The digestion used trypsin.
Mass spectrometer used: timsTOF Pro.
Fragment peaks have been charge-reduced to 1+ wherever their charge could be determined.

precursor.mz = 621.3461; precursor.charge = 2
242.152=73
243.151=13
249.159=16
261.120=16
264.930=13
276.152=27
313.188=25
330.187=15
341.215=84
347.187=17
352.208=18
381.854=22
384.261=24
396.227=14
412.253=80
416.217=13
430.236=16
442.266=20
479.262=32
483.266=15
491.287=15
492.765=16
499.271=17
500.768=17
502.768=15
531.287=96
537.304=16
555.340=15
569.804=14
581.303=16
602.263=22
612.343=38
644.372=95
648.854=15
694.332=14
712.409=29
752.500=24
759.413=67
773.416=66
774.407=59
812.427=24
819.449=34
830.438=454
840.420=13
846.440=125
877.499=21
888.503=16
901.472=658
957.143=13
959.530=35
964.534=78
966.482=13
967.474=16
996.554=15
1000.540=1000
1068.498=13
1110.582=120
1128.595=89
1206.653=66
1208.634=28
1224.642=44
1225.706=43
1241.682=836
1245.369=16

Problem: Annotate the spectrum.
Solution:
  430.236 y4
  531.287 y5 +T
  644.372 y6 +I
  773.416 y7 +E
  830.438 y8 +G
  901.472 y9 +A
  1000.540 y10 +V
  500.768 y10^2
  1128.595 y11 +Q
  242.152 b2 +LQ
  341.215 b3 +V
  412.253 b4 +A
  812.427 y8-H2O
  1110.582 y11-H2O
  581.303 b6-NH3
  384.261 a4
  612.343 precursor-H2O^2
  1241.682 precursor

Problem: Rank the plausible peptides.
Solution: LQVAGEITTGPR
Reliability: confident

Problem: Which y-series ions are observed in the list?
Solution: y4, y5, y6, y7, y8, y9, y10 and y11.

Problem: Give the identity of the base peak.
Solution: m/z 1000.540, ion y10, the last 10 residues (VAGEITTGPR), charge 1+.